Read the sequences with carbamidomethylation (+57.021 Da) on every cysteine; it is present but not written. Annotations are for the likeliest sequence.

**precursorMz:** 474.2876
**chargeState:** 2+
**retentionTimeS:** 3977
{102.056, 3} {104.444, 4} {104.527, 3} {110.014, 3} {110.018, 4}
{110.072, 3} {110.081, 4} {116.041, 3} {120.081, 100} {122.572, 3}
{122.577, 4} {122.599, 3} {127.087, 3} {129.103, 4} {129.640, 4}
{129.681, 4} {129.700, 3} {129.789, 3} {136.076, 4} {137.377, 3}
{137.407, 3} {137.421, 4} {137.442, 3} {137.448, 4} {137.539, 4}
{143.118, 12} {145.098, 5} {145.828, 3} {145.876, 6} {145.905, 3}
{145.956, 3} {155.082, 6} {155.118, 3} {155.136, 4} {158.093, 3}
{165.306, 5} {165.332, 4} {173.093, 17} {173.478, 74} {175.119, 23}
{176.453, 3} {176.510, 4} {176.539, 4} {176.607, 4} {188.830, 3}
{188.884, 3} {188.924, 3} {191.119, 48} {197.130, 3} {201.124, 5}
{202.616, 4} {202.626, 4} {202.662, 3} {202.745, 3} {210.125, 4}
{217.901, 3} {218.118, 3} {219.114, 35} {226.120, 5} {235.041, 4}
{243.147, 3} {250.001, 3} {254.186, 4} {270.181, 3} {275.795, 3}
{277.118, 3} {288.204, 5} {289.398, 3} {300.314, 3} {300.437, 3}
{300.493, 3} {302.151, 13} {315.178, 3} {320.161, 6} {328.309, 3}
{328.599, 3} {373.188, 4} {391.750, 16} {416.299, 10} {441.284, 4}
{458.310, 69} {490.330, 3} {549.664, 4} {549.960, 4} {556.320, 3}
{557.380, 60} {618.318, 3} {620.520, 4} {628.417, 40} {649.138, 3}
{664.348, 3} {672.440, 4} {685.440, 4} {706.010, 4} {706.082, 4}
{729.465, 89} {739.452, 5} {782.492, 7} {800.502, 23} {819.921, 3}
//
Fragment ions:
175.119  y1
288.204  y2
458.310  y4
557.380  y5
628.417  y6
729.465  y7
800.502  y8
219.114  b2
320.161  b3
158.093  y1-NH3
441.284  y4-NH3
782.492  y8-H2O
391.750  y8-H2O^2
302.151  b3-H2O
373.188  b4-H2O
191.119  a2
145.098  internal AT-CO
155.082  internal AT-H2O
173.093  internal AT
270.181  internal VGL
120.081  F immonium
Leading candidate: FATAVGLLR (confidence 0.99)
PTMs: none
Monoisotopic mass: 946.5600 Da
Precursor error: +0.7 ppm
Share of listed intensity explained: 61%
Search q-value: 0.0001
Protein match: Cell division protein FtsA (ftsA, Q728V2)
Residues: 365-373
Organism: Nitratidesulfovibrio vulgaris
Observed mass: 946.561 Da

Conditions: This one is from Nitratidesulfovibrio vulgaris str. Hildenborough. Recorded for this sample: strain: Hildenborough DSM 644; material: whole cell pellet; treatment: no sulfamethoxazole; dose: 0 µM; medium: hydrogen, acetate, sulfate; time: day 31, late stationary phase; extract: tryptic digest of crude extract. Digestion: trypsin. Data were collected with HCD fragmentation on Orbitrap Fusion.